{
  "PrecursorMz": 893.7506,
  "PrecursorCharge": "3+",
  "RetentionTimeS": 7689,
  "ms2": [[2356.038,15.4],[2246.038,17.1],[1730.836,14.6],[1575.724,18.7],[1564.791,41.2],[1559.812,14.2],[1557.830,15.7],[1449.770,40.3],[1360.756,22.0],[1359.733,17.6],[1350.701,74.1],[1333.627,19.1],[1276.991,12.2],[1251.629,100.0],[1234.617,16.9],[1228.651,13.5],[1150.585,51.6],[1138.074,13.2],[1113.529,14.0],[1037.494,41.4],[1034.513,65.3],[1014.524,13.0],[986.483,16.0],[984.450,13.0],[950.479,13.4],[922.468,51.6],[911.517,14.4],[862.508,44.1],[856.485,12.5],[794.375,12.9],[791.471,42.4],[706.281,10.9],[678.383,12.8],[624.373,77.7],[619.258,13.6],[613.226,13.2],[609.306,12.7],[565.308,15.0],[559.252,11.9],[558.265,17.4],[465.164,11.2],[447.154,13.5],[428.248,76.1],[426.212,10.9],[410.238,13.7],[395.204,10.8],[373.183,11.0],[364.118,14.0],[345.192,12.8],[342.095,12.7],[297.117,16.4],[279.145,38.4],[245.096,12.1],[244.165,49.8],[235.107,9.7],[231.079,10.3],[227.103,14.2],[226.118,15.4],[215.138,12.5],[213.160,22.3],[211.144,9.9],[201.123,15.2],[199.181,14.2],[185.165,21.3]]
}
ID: TDM[Oxidation]TFPAGFMDVVTIDKTQENFR
Certainty: confident
Modified residues: oxidation on M3; Calculated mass: 2678.2356 Da; Precursor error: -2.1 ppm; Explained intensity: 38%; Cleavages seen: 12 of 22; Residues whose order the peaks leave open: T1-M3, P6-A7, G8-M10, T18-R23
Annotation: 226.118 [int. PAG] | 364.118 [b3] | 447.154 [b4-H2O] | 465.164 [b4] | 619.258 [int. PAGFMD] | 794.375 [y6] | 922.468 [y7] | 950.479 [y16²⁺] | 1034.513 [y18²⁺] | 1037.494 [y8] | 1150.585 [y9] | 1234.617 [y10-NH3] | 1251.629 [y10] | 1350.701 [y11] | 1449.770 [y12] | 1564.791 [y13]

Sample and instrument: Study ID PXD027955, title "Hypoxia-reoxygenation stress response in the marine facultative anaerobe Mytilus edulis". Derived from Mytilus edulis. The study tests how isolated mitochondria of the blue mussel respond to acute hypoxia-reoxygenation stress (10 min anoxia then 15 min reoxygenation) compared with normoxic controls. Enriched mitochondrial phosphoproteins were analysed by label-free LC-MS/MS in five biological replicates per condition. Experimental condition: material: digestive gland mitochondria; extract: phosphoprotein enrichment; treatment: hypoxia-reoxygenation (10 min anoxia, 15 min reoxygenation). Digestion: trypsin. Acquisition instrument: Q Exactive.